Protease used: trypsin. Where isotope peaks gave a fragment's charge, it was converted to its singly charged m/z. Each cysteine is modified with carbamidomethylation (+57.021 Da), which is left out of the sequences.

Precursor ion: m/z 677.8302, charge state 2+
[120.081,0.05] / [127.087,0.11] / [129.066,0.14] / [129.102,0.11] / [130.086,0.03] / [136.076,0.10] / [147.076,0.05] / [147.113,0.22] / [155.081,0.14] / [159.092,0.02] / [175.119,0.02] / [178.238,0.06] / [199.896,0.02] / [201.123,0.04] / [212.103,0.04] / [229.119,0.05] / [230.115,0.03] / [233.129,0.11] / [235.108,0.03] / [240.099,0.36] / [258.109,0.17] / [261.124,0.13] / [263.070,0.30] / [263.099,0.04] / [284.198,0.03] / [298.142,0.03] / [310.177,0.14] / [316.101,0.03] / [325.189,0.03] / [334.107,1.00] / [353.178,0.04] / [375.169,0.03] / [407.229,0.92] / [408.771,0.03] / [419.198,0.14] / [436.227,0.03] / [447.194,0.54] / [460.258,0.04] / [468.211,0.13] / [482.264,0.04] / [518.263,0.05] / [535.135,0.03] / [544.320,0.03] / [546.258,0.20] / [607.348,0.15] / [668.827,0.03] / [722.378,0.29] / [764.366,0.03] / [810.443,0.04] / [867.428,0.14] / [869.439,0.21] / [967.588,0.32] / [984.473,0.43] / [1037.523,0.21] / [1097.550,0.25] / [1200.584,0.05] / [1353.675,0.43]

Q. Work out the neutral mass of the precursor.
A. It comes to 1353.646 Da, via (m/z − 1.00728) × 2.

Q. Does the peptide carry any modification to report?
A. Affirmative: deamidation on N6.

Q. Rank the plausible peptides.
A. EQIDFN(deam)SIPYK
Assignment confidence: very strong, 99%

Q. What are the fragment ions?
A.
147.113,y1
310.177,y2
407.229,y3
607.348,y5
722.378,y6
869.439,y7
984.473,y8
1097.550,y9
258.109,b2
129.102,y1-H2O
130.086,y1-NH3
240.099,b2-H2O
353.178,b3-H2O
468.211,b4-H2O
230.115,a2
668.827,p-H2O++
201.123,internal-SI
229.119,internal-ID
233.129,internal-PY-CO
261.124,internal-PY
120.081,F immonium
136.076,Y immonium

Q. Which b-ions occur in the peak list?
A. b2.

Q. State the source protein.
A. ATP-dependent RNA helicase (SFRICE_009939, A0A2H1VT91, Spodoptera frugiperda), residues 481 to 491; it is shared, with other genes numbering 1.